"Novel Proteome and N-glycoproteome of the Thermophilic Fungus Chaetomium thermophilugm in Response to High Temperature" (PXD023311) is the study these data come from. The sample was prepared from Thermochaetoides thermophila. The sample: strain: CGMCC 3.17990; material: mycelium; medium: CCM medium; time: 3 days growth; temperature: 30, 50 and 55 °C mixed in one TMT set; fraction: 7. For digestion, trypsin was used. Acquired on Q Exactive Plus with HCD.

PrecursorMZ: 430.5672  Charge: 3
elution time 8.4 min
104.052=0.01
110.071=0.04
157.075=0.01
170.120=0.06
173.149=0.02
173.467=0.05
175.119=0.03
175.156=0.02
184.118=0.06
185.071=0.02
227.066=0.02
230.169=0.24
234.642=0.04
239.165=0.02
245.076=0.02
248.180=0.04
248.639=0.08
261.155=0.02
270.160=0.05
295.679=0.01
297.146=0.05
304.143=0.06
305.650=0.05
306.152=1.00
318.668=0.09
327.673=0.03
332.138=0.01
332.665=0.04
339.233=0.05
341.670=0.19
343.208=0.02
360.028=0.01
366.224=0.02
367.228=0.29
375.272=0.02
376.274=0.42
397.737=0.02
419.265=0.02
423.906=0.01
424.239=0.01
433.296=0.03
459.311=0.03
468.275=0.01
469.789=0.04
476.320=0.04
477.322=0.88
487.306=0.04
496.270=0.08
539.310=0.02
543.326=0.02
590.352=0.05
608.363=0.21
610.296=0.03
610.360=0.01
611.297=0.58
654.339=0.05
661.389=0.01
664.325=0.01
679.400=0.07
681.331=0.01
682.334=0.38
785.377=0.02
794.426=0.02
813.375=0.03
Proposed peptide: [TMT6plex]-HEDAMTK[TMT6plex]
Estimated confidence: 0.99
Mods: a TMT 6/10/11-plex tag on the N-terminus and a TMT 6/10/11-plex tag on K7; Precursor mass error: -4.1 ppm; Matched intensity: 83%; Bonds covered: 6 of 6; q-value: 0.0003; From protein: 26S proteasome regulatory subunit RPN2 (CTHT_0018170, G0S2R3); Location: 784-790; Residues the ladder does not order: none
Assigned peaks:
104.052=0.01 "imm M"
110.071=0.04 "imm H"
157.075=0.01 "?"
170.120=0.06 "?"
173.149=0.02 "?"
173.467=0.05 "?"
175.119=0.03 "?"
175.156=0.02 "?"
184.118=0.06 "b1++"
185.071=0.02 "?"
227.066=0.02 "int ED-H2O"
230.169=0.24 "intact tag"
234.642=0.04 "?"
239.165=0.02 "y2++"
245.076=0.02 "int ED"
248.180=0.04 "?"
248.639=0.08 "b2++"
261.155=0.02 "?"
270.160=0.05 "?"
295.679=0.01 "y3-H2O++"
297.146=0.05 "b3-H2O++"
304.143=0.06 "?"
305.650=0.05 "?"
306.152=1.00 "b3++"
318.668=0.09 "?"
327.673=0.03 "?"
332.138=0.01 "?"
332.665=0.04 "b4-H2O++"
339.233=0.05 "a1+"
341.670=0.19 "b4++"
343.208=0.02 "?"
360.028=0.01 "?"
366.224=0.02 "?"
367.228=0.29 "b1+"
375.272=0.02 "?"
376.274=0.42 "y1+"
397.737=0.02 "?"
419.265=0.02 "?"
423.906=0.01 "?"
424.239=0.01 "?"
433.296=0.03 "?"
459.311=0.03 "y2-H2O+"
468.275=0.01 "a2+"
469.789=0.04 "?"
476.320=0.04 "?"
477.322=0.88 "y2+"
487.306=0.04 "?"
496.270=0.08 "b2+"
539.310=0.02 "?"
543.326=0.02 "?"
590.352=0.05 "y3-H2O+"
608.363=0.21 "y3+"
610.296=0.03 "?"
610.360=0.01 "?"
611.297=0.58 "b3+"
654.339=0.05 "a4+"
661.389=0.01 "y4-H2O+"
664.325=0.01 "b4-H2O+"
679.400=0.07 "y4+"
681.331=0.01 "?"
682.334=0.38 "b4+"
785.377=0.02 "a5+"
794.426=0.02 "y5+"
813.375=0.03 "b5+"